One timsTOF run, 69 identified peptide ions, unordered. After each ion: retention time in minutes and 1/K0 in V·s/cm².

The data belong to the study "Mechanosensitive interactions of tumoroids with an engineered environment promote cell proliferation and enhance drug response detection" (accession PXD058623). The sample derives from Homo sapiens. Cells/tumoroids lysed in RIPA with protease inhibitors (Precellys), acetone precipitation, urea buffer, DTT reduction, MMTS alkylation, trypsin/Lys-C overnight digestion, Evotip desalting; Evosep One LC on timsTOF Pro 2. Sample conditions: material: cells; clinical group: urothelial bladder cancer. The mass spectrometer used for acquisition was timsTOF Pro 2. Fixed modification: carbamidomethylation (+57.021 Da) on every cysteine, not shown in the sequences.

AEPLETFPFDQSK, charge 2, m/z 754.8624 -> 1/K0 0.990, RT 32.7 min
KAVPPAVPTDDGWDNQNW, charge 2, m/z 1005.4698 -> 1/K0 1.110, RT 31.2 min
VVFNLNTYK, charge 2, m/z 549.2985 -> 1/K0 0.865, RT 27.9 min
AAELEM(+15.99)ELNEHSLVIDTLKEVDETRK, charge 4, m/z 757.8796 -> 1/K0 0.938, RT 34.9 min
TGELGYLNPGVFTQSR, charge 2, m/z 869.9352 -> 1/K0 1.069, RT 34.6 min
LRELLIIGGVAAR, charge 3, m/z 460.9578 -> 1/K0 0.781, RT 31.6 min
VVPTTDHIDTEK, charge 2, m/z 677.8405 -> 1/K0 0.921, RT 10.3 min
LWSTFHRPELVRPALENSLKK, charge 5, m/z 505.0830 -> 1/K0 0.815, RT 26.6 min
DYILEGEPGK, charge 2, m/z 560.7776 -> 1/K0 0.841, RT 21.0 min
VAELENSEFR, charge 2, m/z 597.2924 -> 1/K0 0.847, RT 18.6 min
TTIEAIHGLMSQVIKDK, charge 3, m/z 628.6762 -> 1/K0 0.895, RT 34.0 min
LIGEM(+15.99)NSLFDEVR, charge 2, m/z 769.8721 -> 1/K0 1.002, RT 18.2 min
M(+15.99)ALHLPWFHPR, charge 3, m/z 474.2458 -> 1/K0 0.758, RT 30.5 min
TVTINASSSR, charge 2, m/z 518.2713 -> 1/K0 0.800, RT 9.8 min
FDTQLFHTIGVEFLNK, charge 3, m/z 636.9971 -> 1/K0 0.825, RT 40.4 min
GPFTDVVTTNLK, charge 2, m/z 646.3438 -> 1/K0 0.941, RT 29.9 min
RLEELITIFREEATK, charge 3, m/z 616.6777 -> 1/K0 0.860, RT 36.8 min
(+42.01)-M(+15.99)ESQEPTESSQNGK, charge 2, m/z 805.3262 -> 1/K0 0.999, RT 7.6 min
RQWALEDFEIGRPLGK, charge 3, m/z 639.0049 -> 1/K0 0.877, RT 32.8 min
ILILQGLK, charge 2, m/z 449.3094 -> 1/K0 0.786, RT 33.0 min
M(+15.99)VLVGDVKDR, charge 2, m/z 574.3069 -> 1/K0 0.894, RT 12.2 min
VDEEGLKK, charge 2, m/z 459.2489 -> 1/K0 0.759, RT 6.2 min
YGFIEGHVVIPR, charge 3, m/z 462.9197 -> 1/K0 0.813, RT 28.8 min
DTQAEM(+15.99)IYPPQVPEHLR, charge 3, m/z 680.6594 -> 1/K0 0.836, RT 25.8 min
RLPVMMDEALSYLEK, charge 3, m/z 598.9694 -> 1/K0 0.876, RT 39.8 min
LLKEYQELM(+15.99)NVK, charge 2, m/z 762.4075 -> 1/K0 1.010, RT 21.1 min
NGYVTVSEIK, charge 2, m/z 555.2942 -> 1/K0 0.855, RT 19.6 min
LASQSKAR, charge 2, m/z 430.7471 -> 1/K0 0.758, RT 10.6 min
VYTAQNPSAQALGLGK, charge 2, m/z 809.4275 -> 1/K0 1.019, RT 23.3 min
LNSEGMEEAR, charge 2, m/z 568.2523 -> 1/K0 0.826, RT 9.9 min
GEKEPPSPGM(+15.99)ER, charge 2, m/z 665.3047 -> 1/K0 0.881, RT 6.1 min
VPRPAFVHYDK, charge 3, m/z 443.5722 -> 1/K0 0.756, RT 14.4 min
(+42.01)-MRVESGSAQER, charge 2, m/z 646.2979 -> 1/K0 0.889, RT 11.8 min
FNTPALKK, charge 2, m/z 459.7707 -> 1/K0 0.782, RT 12.2 min
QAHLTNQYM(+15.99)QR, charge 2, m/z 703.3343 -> 1/K0 0.929, RT 7.7 min
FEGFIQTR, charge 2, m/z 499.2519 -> 1/K0 0.810, RT 23.9 min
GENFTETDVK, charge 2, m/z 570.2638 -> 1/K0 0.843, RT 13.1 min
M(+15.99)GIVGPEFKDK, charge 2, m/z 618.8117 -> 1/K0 0.912, RT 15.7 min
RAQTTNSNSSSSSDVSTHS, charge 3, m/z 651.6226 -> 1/K0 0.796, RT 5.1 min
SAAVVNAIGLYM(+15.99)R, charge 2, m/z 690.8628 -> 1/K0 0.951, RT 29.7 min
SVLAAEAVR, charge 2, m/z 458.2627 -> 1/K0 0.801, RT 20.7 min
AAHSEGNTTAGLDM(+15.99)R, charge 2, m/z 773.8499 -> 1/K0 0.964, RT 7.3 min
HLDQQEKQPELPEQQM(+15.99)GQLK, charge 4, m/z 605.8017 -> 1/K0 0.855, RT 13.5 min
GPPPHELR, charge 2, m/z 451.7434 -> 1/K0 0.771, RT 6.6 min
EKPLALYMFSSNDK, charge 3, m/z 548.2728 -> 1/K0 0.772, RT 31.5 min
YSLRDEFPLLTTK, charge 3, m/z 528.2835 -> 1/K0 0.767, RT 34.3 min
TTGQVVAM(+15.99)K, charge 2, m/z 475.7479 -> 1/K0 0.768, RT 6.5 min
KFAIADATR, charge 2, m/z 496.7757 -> 1/K0 0.795, RT 9.7 min
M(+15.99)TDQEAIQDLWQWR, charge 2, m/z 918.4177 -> 1/K0 1.068, RT 38.4 min
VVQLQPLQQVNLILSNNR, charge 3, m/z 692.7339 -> 1/K0 0.903, RT 40.5 min
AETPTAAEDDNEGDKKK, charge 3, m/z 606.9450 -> 1/K0 0.764, RT 5.5 min
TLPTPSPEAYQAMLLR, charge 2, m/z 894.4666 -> 1/K0 1.086, RT 36.5 min
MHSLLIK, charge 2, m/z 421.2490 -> 1/K0 0.764, RT 16.1 min
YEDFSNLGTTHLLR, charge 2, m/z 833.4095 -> 1/K0 1.028, RT 29.3 min
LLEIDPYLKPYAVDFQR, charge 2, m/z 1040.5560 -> 1/K0 1.188, RT 36.9 min
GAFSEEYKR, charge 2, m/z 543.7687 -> 1/K0 0.829, RT 9.9 min
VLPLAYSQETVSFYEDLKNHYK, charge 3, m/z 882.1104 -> 1/K0 0.985, RT 37.0 min
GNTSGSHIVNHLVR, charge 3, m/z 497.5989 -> 1/K0 0.778, RT 11.0 min
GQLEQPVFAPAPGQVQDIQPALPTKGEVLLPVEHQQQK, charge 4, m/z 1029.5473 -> 1/K0 1.162, RT 34.2 min
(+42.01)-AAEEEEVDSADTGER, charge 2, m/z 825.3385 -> 1/K0 1.018, RT 16.9 min
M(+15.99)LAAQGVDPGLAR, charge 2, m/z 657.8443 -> 1/K0 0.927, RT 19.4 min
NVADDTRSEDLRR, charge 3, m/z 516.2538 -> 1/K0 0.766, RT 8.2 min
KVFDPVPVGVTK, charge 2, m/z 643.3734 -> 1/K0 0.907, RT 22.4 min
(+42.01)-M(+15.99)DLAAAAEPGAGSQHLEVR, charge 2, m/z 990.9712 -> 1/K0 1.212, RT 25.7 min
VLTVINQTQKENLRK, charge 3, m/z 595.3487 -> 1/K0 0.840, RT 13.9 min
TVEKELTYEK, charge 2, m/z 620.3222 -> 1/K0 0.909, RT 10.7 min
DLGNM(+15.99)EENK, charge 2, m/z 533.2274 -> 1/K0 0.810, RT 6.8 min
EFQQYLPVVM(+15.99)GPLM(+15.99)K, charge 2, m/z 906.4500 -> 1/K0 1.088, RT 34.6 min
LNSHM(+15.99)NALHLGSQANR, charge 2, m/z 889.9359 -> 1/K0 1.085, RT 10.5 min